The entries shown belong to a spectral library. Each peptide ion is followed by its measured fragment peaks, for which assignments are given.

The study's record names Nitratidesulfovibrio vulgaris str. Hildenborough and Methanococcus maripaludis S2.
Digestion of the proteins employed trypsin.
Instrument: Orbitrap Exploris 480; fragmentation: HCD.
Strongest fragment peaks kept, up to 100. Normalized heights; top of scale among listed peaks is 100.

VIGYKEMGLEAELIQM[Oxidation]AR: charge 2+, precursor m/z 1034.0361
* 114.952 7
* 120.081 9
* 126.055 7
* 129.103 100
* 136.076 18 imm. Y
* 147.113 15
* 175.120 11 y1+
* 185.166 21 a2+
* 187.108 8
* 213.160 17 b2+
* 215.104 14
* 242.188 17 a3+
* 246.183 14
* 259.093 18
* 270.183 21 b3+
* 356.157 14
* 359.269 11
* 405.248 24 a4+
* 433.247 12 b4+
* 469.243 15
* 470.240 9
* 478.232 10 int GYKE
* 521.254 14 y4+
* 568.311 15
* 571.205 8
* 571.313 16
* 609.268 7
* 672.368 11 b6-H2O+
* 681.395 13
* 690.383 28 b6+
* 699.307 8
* 700.346 16
* 702.356 7
* 747.418 14 y6+
* 781.464 8
* 785.927 8
* 805.413 14
* 812.378 20
* 813.376 22
* 814.396 13
* 817.924 15 y14++
* 818.414 13
* 821.425 21 b7+
* 846.441 7
* 863.421 8
* 864.426 10
* 865.412 11
* 870.481 24
* 876.464 12 y7+
* 879.453 7
* 883.522 9
* 896.466 11
* 899.455 10 y15++
* 926.583 55
* 927.011 8
* 927.576 98
* 927.940 17
* 947.499 26 y8+
* 963.508 8
* 984.496 9 y17++
* 991.518 11 b9+
* 993.537 9
* 1002.036 58 parent-CH4SO++
* 1002.540 82 parent-CH4SO++ isotope
* 1012.554 17
* 1016.530 17
* 1017.496 10
* 1022.526 10
* 1025.049 30 parent-H2O++
* 1025.535 64 parent-NH3++
* 1027.478 13
* 1028.498 16
* 1036.497 9
* 1039.630 12
* 1040.651 18
* 1076.545 16 y9+
* 1139.570 20
* 1140.563 33
* 1141.572 36
* 1142.606 8
* 1182.654 24 y11-CH4SO+
* 1189.630 7 y10+
* 1203.722 15
* 1235.602 7
* 1246.642 35 y11+
* 1247.662 22
* 1313.681 19
* 1348.757 8
* 1366.778 12
* 1367.781 13
* 1377.707 24 y12+
* 1378.676 19
* 1421.725 10
* 1442.738 17 y13-CH4SO+
* 1443.744 18 y13-CH4SO+ isotope
* 1496.811 8
* 1506.724 27 y13+
* 1610.839 10
* 1611.863 12
* 1634.835 8 y14+
Confidence in the match: secure